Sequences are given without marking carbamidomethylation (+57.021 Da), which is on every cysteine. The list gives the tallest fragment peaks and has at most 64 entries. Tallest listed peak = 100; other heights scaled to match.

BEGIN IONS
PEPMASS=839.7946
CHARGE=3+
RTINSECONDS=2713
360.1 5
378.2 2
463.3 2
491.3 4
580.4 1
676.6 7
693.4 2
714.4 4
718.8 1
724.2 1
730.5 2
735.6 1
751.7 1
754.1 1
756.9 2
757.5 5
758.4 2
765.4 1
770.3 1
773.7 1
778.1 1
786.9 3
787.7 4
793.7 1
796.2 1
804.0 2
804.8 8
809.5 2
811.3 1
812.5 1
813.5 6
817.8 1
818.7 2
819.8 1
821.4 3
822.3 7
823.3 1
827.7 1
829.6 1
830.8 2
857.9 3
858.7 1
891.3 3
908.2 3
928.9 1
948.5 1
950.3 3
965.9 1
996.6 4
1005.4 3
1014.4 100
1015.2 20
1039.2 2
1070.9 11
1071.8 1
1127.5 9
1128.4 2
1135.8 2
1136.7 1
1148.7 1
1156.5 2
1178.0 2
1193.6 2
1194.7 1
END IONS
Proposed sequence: YTLLPN[Deamidated]TAGASTAEEAVRIARLAK 40%; alternatively YTLLPNTAGASTAEEAVRIAR[Deamidated]LAK 30%; alternatively YTLLPNTAGASTAEEAVR[Deamidated]IARLAK 10%
Neutral mass: 2516.362 Da
Fragment annotation, assuming the first: b3-H2O = 360.1 | b4 = 491.3 | y20(3+) = 676.6 | y18(2+) = 908.2 | y20(2+) = 1014.4 | y21(2+) = 1070.9 | y22(2+) = 1127.5

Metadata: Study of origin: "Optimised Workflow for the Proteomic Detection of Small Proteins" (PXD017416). The biological source of the sample is Bacillus subtilis subsp. subtilis str. 168. It compares small protein enrichment on small-pore solid phase material, alternative proteases to trypsin (Lys-C, Arg-C, chymotrypsin) and a proteogenomic search database, and applies the protocol to cells grown under 14 conditions. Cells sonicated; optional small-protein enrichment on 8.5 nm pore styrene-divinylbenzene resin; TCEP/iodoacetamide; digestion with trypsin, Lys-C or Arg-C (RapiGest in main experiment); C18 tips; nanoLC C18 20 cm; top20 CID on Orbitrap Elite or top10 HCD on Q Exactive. Conditions of this sample: strain: 168 trp+; material: cells (intracellular proteins); extract: Lys-C digest; method: LTQ Orbitrap Elite, CID. Proteins were subjected to digestion with trypsin. Fragmentation was done with CID. MS2 resolution: low (0.5 m/z tolerance).